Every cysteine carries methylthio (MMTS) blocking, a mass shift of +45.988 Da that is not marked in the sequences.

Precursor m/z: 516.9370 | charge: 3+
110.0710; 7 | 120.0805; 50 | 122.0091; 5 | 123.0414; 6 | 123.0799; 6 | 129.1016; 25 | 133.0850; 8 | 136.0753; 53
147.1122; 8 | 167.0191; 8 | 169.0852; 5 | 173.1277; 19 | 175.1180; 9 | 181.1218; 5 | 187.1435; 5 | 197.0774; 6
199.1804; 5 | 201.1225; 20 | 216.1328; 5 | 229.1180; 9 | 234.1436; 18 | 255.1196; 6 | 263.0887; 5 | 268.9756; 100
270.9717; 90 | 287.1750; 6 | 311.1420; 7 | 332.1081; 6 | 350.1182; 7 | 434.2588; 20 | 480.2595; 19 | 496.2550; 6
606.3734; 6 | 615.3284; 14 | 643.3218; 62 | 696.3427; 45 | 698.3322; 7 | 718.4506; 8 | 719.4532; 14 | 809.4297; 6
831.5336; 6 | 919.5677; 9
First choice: KGFFYPLCLSLSK
P(correct): 99%
Mods: only the fixed ones
Matched intensity: 46%
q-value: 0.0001
Species: Saccharomyces cerevisiae
Order not shown by the fragments: K1-F4, C8-L9, S10-L11
Ion assignments: y1 147.1122; y2 234.1436; y4 434.2588; y6 696.3427; y7 809.4297; b4 480.2595; b5 643.3218; y1-H2O 129.1016; y2-H2O 216.1328; a5 615.3284; internal CLS-H2O 332.1081; internal CLS 350.1182; F immonium 120.0805; Y immonium 136.0753

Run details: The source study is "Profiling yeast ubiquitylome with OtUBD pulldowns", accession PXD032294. Species sampled: Saccharomyces cerevisiae. The sample: material: whole cell lysate, affinity pulldown eluate; medium: YPD; time: mid-exponential phase. Protein digestion was performed with trypsin. For these measurements the instrument was Q Exactive.